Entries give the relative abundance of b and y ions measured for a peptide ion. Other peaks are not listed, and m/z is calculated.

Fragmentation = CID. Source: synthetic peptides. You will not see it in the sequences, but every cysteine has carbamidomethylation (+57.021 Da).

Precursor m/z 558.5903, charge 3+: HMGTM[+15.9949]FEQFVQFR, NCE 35
175.119(5) "y1"
214.092(2) "b4²⁺"
225.627(2) "y3²⁺"
269.107(1) "b2"
275.161(2) "y4²⁺"
322.187(12) "y2"
326.128(4) "b3"
348.695(4) "y5²⁺"
361.143(1) "b6²⁺"
412.724(17) "y6²⁺"
425.665(24) "b7²⁺"
427.176(29) "b4"
450.246(26) "y3"
477.246(2) "y7²⁺"
489.694(17) "b8²⁺"
549.314(100) "y4"
563.228(2) "b9²⁺"
574.211(8) "b5"
612.762(38) "b10²⁺"
674.821(5) "y10²⁺"
676.792(20) "b11²⁺"
696.383(14) "y5"
703.332(2) "y11²⁺"
721.280(8) "b6"
750.326(13) "b12²⁺"
768.852(1) "y12²⁺"
824.441(9) "y6"
850.322(6) "b7"
953.484(1) "y7"
978.381(5) "b8"
1125.449(2) "b9"

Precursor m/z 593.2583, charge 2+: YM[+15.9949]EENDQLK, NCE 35
252.145(1) "y4²⁺"
260.197(3) "y2"
309.166(1) "y5²⁺"
311.106(19) "b2"
388.255(5) "y3"
438.209(1) "y7²⁺"
440.149(7) "b3"
503.282(8) "y4"
511.727(16) "y8²⁺"
569.191(6) "b4"
617.325(12) "y5"
683.234(5) "b5"
746.368(19) "y6"
798.261(5) "b6"
875.411(100) "y7"
926.320(2) "b7"
1022.446(7) "y8"
1039.404(4) "b8"

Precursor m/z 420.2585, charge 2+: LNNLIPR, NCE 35
175.119(3) "y1"
228.134(36) "b2"
249.674(1) "y4²⁺"
272.172(100) "y2"
306.695(3) "y5²⁺"
342.177(18) "b3"
363.716(6) "y6²⁺"
385.256(74) "y3"
455.261(36) "b4"
498.340(27) "y4"
568.345(40) "b5"
612.383(76) "y5"
665.398(1) "b6"
726.426(8) "y6"

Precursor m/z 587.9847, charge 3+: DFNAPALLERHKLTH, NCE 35
257.124(1) "y2"
263.103(6) "b2"
318.185(1) "y5²⁺"
370.208(1) "y3"
377.146(6) "b3"
396.235(3) "y6²⁺"
448.183(9) "b4"
460.757(1) "y7²⁺"
498.303(1) "y4"
517.299(2) "y8²⁺"
545.235(3) "b5"
564.296(2) "b10²⁺"
573.841(4) "y9²⁺"
609.359(2) "y10²⁺"
616.273(1) "b6"
635.362(1) "y5"
657.886(49) "y11²⁺"
693.404(34) "y12²⁺"
750.426(100) "y13²⁺"
753.415(1) "b13²⁺"
791.464(1) "y6"
803.939(4) "b14²⁺"
823.960(1) "y14²⁺"
842.441(1) "b8"
920.506(1) "y7"
971.483(1) "b9"
1033.590(1) "y8"
1127.584(1) "b10"
1314.764(1) "y11"
1505.822(1) "b13"

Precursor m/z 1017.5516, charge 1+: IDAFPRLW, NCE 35
300.155(1) "b3"
318.181(1) "y2"
447.224(1) "b4"
474.282(1) "y3"
544.277(1) "b5"
571.335(3) "y4"
700.378(6) "b6"
718.404(1) "y5"
789.441(100) "y6"
813.462(14) "b7"
904.468(1) "y7"

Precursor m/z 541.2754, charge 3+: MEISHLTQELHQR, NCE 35
175.119(2) "y1"
220.622(3) "y3²⁺"
261.090(18) "b2"
277.164(9) "y4²⁺"
303.178(6) "y2"
356.178(3) "b6²⁺"
374.174(4) "b3"
405.714(2) "y6²⁺"
406.702(2) "b7²⁺"
440.236(22) "y3"
456.238(10) "y7²⁺"
461.206(4) "b4"
470.731(7) "b8²⁺"
512.780(22) "y8²⁺"
535.253(9) "b9²⁺"
553.320(8) "y4"
581.310(22) "y9²⁺"
591.795(2) "b10²⁺"
598.265(3) "b5"
624.826(52) "y10²⁺"
660.324(3) "b11²⁺"
681.368(100) "y11²⁺"
682.363(19) "y5"
711.349(4) "b6"
724.354(3) "b12²⁺"
745.889(46) "y12²⁺"
810.422(5) "y6"
812.397(2) "b7"
911.469(6) "y7"
940.456(2) "b8"
1024.553(3) "y8"
1069.498(4) "b9"
1161.612(1) "y9"
1182.582(1) "b10"
1248.644(1) "y10"

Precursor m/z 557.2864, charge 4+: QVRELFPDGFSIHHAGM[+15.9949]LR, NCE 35
175.119(1) "y1"
218.123(1) "y3²⁺"
228.134(1) "b2"
234.123(1) "y6³⁺"
246.634(1) "y4²⁺"
257.143(1) "b4²⁺"
279.810(1) "y7³⁺"
282.152(1) "y5²⁺"
288.203(1) "y2"
313.685(1) "b5²⁺"
317.504(1) "y8³⁺"
346.515(1) "y9³⁺"
350.682(5) "y6²⁺"
384.235(1) "b3"
387.219(7) "b6²⁺"
395.538(1) "y10³⁺"
414.545(2) "y11³⁺"
419.211(1) "y7²⁺"
435.745(1) "b7²⁺"
452.887(1) "y12³⁺"
485.238(100) "y13³⁺"
492.260(1) "y4"
493.259(2) "b8²⁺"
509.597(1) "b13³⁺"
513.278(2) "b4"
519.269(4) "y9²⁺"
534.261(6) "y14³⁺"
555.283(1) "b14³⁺"
563.297(1) "y5"
578.962(1) "b15³⁺"
592.803(2) "y10²⁺"
595.304(1) "b10²⁺"
621.314(9) "y11²⁺"
626.362(4) "b5"
667.004(4) "y17³⁺"
678.828(7) "y12²⁺"
684.676(1) "b18³⁺"
695.362(1) "b12²⁺"
700.356(2) "y6"
727.354(45) "y13²⁺"
763.891(1) "b13²⁺"
773.430(18) "b6"
800.888(1) "y14²⁺"
832.421(1) "b14²⁺"
837.415(1) "y7"
857.430(1) "y15²⁺"
867.939(1) "b15²⁺"
870.483(1) "b7"
896.450(1) "b16²⁺"
921.951(1) "y16²⁺"
950.499(1) "y8"
969.968(1) "b17²⁺"
985.510(1) "b8"
1042.532(1) "b9"
1049.536(1) "y18²⁺"
1241.621(1) "y11"

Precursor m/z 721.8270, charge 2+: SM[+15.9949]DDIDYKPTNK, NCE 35
235.075(5) "b2"
261.156(5) "y2"
350.102(9) "b3"
362.203(4) "y3"
433.224(1) "y7²⁺"
459.256(98) "y4"
465.129(27) "b4"
489.766(3) "y8²⁺"
492.703(1) "b8²⁺"
547.280(6) "y9²⁺"
578.213(20) "b5"
587.351(33) "y5"
591.753(1) "b10²⁺"
604.793(20) "y10²⁺"
678.311(9) "y11²⁺"
693.240(65) "b6"
750.414(100) "y6"
856.303(37) "b7"
865.441(57) "y7"
978.525(25) "y8"
984.398(16) "b8"
1081.451(1) "b9"
1093.552(16) "y9"
1182.498(2) "b10"
1208.579(24) "y10"
1296.541(7) "b11"

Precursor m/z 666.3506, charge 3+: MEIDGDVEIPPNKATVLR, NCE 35
261.090(9) "b2"
280.182(1) "y5²⁺"
288.203(2) "y2"
344.229(1) "y6²⁺"
374.174(5) "b3"
387.271(2) "y3"
401.251(1) "y7²⁺"
488.319(3) "y4"
489.201(5) "b4"
498.303(17) "y9²⁺"
546.223(4) "b5"
554.846(10) "y10²⁺"
559.356(5) "y5"
619.367(11) "y11²⁺"
661.250(1) "b6"
687.451(2) "y6"
719.848(4) "b13²⁺"
726.414(4) "y13²⁺"
754.925(15) "y14²⁺"
755.366(15) "b14²⁺"
760.318(3) "b7"
801.494(4) "y7"
812.439(37) "y15²⁺"
855.424(3) "b16²⁺"
868.981(100) "y16²⁺"
889.361(14) "b8"
898.547(5) "y8"
911.966(6) "b17²⁺"
933.502(25) "y17²⁺"
995.600(4) "y9"
1002.445(3) "b9"
1099.498(1) "b10"
1108.684(1) "y10"
1237.726(1) "y11"
1438.688(1) "b13"

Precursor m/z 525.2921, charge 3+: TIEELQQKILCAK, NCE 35
215.139(9) "b2"
218.150(1) "y2"
246.136(1) "y4²⁺"
302.678(1) "y5²⁺"
344.182(1) "b3"
366.725(1) "y6²⁺"
378.181(1) "y3"
430.755(1) "y7²⁺"
473.224(1) "b4"
485.764(1) "b8²⁺"
491.265(3) "y4"
494.784(2) "y8²⁺"
542.306(1) "b9²⁺"
551.326(3) "y9²⁺"
586.308(1) "b5"
598.848(1) "b10²⁺"
604.349(1) "y5"
615.847(9) "y10²⁺"
678.863(4) "b11²⁺"
680.369(100) "y11²⁺"
714.367(1) "b6"
714.382(1) "b12²⁺"
732.444(1) "y6"
736.911(2) "y12²⁺"
842.425(1) "b7"
860.502(1) "y7"
970.520(1) "b8"
988.561(1) "y8"
1083.604(1) "b9"
1101.645(1) "y9"
1196.688(1) "b10"

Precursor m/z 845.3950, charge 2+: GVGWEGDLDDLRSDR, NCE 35
290.146(3) "y2"
377.178(14) "y3"
400.198(11) "b4"
438.712(3) "y7²⁺"
495.254(63) "y8²⁺"
529.241(14) "b5"
533.279(2) "y4"
552.768(6) "y9²⁺"
581.278(83) "y10²⁺"
586.262(21) "b6"
645.800(12) "y11²⁺"
646.363(76) "y5"
657.310(3) "b12²⁺"
700.826(3) "b13²⁺"
701.289(43) "b7"
738.839(13) "y12²⁺"
761.390(70) "y6"
767.350(30) "y13²⁺"
814.373(18) "b8"
816.884(19) "y14²⁺"
876.417(8) "y7"
929.400(54) "b9"
989.501(92) "y8"
1044.427(80) "b10"
1104.528(3) "y9"
1157.511(3) "b11"
1161.549(12) "y10"
1290.592(4) "y11"
1313.612(16) "b12"
1400.644(3) "b13"
1515.671(100) "b14"
1533.693(11) "y13"